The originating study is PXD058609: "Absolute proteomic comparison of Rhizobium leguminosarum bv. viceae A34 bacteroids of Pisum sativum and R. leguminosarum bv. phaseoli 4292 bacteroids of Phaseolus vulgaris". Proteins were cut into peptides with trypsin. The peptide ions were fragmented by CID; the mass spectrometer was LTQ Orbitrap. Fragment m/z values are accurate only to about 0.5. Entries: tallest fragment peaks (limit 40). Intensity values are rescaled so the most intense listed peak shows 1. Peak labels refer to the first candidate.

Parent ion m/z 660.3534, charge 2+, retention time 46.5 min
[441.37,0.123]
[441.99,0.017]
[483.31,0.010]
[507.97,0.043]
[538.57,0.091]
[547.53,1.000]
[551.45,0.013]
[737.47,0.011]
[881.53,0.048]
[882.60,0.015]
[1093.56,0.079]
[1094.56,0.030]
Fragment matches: 551.45 = y(4), 881.53 = y(8), 441.37 = y(8)^2+, 1093.56 = y(10), 547.53 = y(10)^2+, 538.57 = y(10)-H2O^2+, 882.60 = y(8) isotope, 1094.56 = y(10) isotope
Peptide matches:
1) LIPDGSGEFTRK - fairly confident
Elemental formula: C58H94N16O19 | Mass error: +3.1 ppm | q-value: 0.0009 | Source protein: Glutathione-dependent peroxiredoxin (GGE66_006469, A0A7W9ZZ10)